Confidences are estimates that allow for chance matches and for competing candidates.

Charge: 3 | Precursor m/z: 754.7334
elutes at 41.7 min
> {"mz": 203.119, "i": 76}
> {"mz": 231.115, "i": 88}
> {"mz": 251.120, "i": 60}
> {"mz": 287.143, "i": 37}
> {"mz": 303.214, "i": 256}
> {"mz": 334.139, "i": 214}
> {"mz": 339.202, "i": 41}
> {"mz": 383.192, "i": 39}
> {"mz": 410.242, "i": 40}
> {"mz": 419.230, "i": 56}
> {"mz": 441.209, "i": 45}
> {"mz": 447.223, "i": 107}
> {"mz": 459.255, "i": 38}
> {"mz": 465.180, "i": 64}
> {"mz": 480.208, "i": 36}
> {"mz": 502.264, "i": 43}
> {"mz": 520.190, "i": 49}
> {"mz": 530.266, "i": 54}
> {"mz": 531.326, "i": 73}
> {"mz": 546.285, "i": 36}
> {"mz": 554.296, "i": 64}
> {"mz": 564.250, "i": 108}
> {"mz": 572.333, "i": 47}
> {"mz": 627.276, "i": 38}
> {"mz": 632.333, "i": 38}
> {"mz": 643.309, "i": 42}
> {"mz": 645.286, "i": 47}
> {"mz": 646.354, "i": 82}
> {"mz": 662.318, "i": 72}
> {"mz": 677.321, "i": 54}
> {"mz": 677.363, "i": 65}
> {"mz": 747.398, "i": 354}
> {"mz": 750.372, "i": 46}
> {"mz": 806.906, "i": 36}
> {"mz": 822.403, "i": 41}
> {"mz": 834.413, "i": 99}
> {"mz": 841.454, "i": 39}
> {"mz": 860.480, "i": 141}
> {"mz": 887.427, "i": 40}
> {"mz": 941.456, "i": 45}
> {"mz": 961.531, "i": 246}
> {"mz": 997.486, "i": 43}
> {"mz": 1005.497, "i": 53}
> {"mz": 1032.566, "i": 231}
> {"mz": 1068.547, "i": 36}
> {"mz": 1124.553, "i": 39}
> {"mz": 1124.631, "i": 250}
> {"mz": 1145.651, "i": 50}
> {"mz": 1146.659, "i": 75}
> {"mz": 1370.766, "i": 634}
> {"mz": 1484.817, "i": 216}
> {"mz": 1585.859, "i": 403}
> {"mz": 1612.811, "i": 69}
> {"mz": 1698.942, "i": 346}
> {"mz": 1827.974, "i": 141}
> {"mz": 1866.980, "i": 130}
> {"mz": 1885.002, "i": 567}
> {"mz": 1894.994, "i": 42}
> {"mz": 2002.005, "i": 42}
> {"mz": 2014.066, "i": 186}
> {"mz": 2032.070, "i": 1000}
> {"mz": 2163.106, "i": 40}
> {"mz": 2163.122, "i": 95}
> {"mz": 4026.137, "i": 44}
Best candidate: VMFGEITNPQLATITDLDKR (prob. 0.99)
PTMs: none; Elemental formula: C99H164N26O32S; Monoisotopic mass: 2261.1726 Da; Share of listed intensity explained: 76%; Bond coverage: 16 of 19; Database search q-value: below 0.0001; Protein's organism: Caulobacter vibrioides; Observed mass: 2261.178 Da
Peak labels: 203.119: a2 | 231.115: b2 | 303.214: y2 | 334.139: int FGE | 339.202: int PQL | 410.242: int PQLA | 441.209: int TNPQ | 447.223: int FGEI | 465.180: int MFGE | 531.326: y4 | 564.250: b5 | 646.354: y5 | 677.321: b6 | 677.363: y12-NH3^2 | 747.398: y6 | 841.454: y15-NH3^2 | 860.480: y7 | 961.531: y8 | 1032.566: y9 | 1145.651: y10 | 1370.766: y12 | 1484.817: y13 | 1585.859: y14 | 1698.942: y15 | 1827.974: y16 | 1866.980: y17-H2O | 1885.002: y17 | 2014.066: y18-H2O | 2032.070: y18 | 2163.106: y19

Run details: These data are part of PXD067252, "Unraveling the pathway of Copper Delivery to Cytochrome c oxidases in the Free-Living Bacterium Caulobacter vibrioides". Organism of origin: Caulobacter vibrioides NA1000. Experimental condition: strain: NA1000; material: whole cells. For digestion, trypsin was used. MS instrument: timsTOF Pro.